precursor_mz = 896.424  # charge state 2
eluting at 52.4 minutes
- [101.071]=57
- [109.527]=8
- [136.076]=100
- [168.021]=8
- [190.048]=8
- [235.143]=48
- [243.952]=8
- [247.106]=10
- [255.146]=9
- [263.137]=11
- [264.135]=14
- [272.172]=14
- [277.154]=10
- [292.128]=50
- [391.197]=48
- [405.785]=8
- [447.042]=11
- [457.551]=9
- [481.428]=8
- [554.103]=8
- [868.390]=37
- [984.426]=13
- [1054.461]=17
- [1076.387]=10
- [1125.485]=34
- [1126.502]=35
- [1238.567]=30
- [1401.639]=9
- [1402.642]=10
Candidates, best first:
* VYQYLAADC(+57.02)TSTFPR: near certain, 99%
Mods: carbamidomethylation on C9
Molecular formula: C80H118N20O25S
Theoretical neutral mass: 1790.8298 Da
Explained intensity: 78%
Organism: Homo sapiens
Assignments:
- [101.071]=57 (immonium Q)
- [109.527]=8 (?)
- [136.076]=100 (immonium Y)
- [168.021]=8 (?)
- [190.048]=8 (?)
- [235.143]=48 (a2)
- [243.952]=8 (?)
- [247.106]=10 (?)
- [255.146]=9 (y2-NH3)
- [263.137]=11 (b2)
- [264.135]=14 (internal-YQ-CO)
- [272.172]=14 (y2)
- [277.154]=10 (internal-YL)
- [292.128]=50 (internal-YQ)
- [391.197]=48 (b3)
- [405.785]=8 (?)
- [447.042]=11 (?)
- [457.551]=9 (?)
- [481.428]=8 (?)
- [554.103]=8 (?)
- [868.390]=37 (y7)
- [984.426]=13 (?)
- [1054.461]=17 (y9)
- [1076.387]=10 (?)
- [1125.485]=34 (y10)
- [1126.502]=35 (?)
- [1238.567]=30 (y11)
- [1401.639]=9 (y12)
- [1402.642]=10 (y12 isotope)

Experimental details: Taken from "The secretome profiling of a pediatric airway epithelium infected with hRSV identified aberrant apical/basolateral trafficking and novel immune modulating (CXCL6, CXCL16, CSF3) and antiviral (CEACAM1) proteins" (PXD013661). Material from Homo sapiens was analysed. Sample details: material: well-differentiated pediatric bronchial epithelial cell culture secretome; time: 96 hours post-infection. Enzyme: trypsin. How were the spectra acquired? On Q Exactive, using HCD.